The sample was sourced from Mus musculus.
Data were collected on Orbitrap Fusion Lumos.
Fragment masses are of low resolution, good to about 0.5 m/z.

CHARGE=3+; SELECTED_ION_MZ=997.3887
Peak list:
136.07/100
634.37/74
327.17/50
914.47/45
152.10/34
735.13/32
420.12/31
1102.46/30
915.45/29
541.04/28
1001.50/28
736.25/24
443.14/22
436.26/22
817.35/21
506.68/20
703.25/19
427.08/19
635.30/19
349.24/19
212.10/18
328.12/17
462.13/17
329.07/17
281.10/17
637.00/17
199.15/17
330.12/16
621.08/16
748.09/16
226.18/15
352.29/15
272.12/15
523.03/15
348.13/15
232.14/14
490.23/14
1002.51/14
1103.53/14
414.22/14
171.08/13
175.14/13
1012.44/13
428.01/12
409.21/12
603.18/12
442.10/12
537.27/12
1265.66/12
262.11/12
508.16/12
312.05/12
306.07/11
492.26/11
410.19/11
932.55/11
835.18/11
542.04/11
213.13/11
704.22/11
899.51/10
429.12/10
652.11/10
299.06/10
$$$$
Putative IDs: {"SGSMEEDVDTSPGGDYYTSPNS(ph)PTSSSR": "firm"}
Mods: phosphorylation on S22
Elemental formula: C117H177N32O56PS
Monoisotopic mass: 2989.1445 Da
Precursor mass error: -0.1 ppm
Intensity explained: 42%
Cleavages seen: 10 of 27
Protein: Nuclear factor 1 C-type (Nfic, P70255)
Organism: Mus musculus
Explained peaks: 175.14 y1 | 262.11 y2 | 349.24 y3 | 436.26 y4 | 537.27 y5 | 634.37 y6 | 915.45 y8 | 1012.44 y9 | 232.14 b3 | 492.26 b5 | 352.29 y7-H3PO4 2+ | 914.47 y9-H3PO4 | 1001.50 y10-H3PO4 | 1102.46 y11-H3PO4 | 1265.66 y12-H3PO4 | 603.18 b6-H2O | 817.35 b8-H2O or y8-H3PO4 | 136.07 Y immonium | 635.30 y6 isotope | 1002.51 y10-H3PO4 isotope | 1103.53 y11-H3PO4 isotope